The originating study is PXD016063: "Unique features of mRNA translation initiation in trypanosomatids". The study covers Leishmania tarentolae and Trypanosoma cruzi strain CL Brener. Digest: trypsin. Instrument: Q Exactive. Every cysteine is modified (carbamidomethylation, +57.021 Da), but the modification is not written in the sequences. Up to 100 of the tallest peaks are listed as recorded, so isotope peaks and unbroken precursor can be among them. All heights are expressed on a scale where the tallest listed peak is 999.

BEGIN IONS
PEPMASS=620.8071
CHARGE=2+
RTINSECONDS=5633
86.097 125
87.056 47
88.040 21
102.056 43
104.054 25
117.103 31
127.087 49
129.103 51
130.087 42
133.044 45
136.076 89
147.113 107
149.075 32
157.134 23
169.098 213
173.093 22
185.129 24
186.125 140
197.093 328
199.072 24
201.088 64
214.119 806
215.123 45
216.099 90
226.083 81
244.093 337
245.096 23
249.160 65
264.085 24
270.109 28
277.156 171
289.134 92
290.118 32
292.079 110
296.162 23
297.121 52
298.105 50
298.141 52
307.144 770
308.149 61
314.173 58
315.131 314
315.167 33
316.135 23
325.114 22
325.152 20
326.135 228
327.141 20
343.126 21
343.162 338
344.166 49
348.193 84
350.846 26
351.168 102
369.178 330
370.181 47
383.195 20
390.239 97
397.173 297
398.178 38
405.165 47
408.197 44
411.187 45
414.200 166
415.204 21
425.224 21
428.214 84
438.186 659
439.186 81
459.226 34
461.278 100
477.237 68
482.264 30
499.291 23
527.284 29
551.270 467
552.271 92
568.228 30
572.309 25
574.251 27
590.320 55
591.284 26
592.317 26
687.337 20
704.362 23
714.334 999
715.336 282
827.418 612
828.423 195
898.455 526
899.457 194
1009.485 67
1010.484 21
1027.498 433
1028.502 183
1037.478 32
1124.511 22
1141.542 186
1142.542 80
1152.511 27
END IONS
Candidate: VNEAIYLMCK
ID confidence: 0.99
Chemical formula: C54H89N13O16S2; Theoretical neutral mass: 1239.5992 Da; Precursor error: +0.4 ppm; Precursor neutral mass: 1239.600 Da
Annotation: {"86.097": "immonium L/I", "87.056": "immonium N", "102.056": "immonium E", "104.054": "immonium M", "129.103": "y1-H2O", "130.087": "y1-NH3", "133.044": "immonium C(cam)", "136.076": "immonium Y", "147.113": "y1", "157.134": "int(AI-CO)", "173.093": "int(EA-CO)", "185.129": "int(AI)", "186.125": "a2", "197.093": "b2-NH3", "201.088": "int(EA)", "214.119": "b2", "215.123": "b2 13C", "216.099": "int(NE-CO)", "226.083": "int(NE-H2O)", "244.093": "int(NE)", "245.096": "int(NE) 13C", "249.160": "int(IY-CO)", "264.085": "int(MC-CO)", "277.156": "int(IY)", "289.134": "y2-H2O", "290.118": "y2-NH3", "292.079": "int(MC)", "296.162": "int(EAI-H2O)", "297.121": "int(NEA-H2O)", "307.144": "y2", "308.149": "y2 13C", "314.173": "int(EAI)", "315.131": "int(NEA)", "315.167": "a3", "316.135": "int(NEA) 13C", "325.152": "b3-H2O", "326.135": "b3-NH3", "327.141": "b3-NH3 13C", "343.162": "b3", "344.166": "b3 13C", "348.193": "int(AIY)", "390.239": "int(IYL)", "397.173": "b4-NH3", "398.178": "b4-NH3 13C", "405.165": "int(LMC)", "408.197": "int(YLM)", "414.200": "b4", "415.204": "b4 13C", "428.214": "int(NEAI)", "438.186": "y3", "439.186": "y3 13C", "461.278": "int(AIYL)", "477.237": "int(EAIY)", "499.291": "a5", "527.284": "b5", "551.270": "y4", "552.271": "y4 13C", "568.228": "int(YLMC)", "714.334": "y5", "715.336": "y5 13C", "827.418": "y6", "828.423": "y6 13C", "898.455": "y7", "899.457": "y7 13C", "1009.485": "y8-H2O", "1010.484": "y8-H2O 13C", "1027.498": "y8", "1028.502": "y8 13C", "1124.511": "y9-NH3", "1141.542": "y9", "1142.542": "y9 13C"}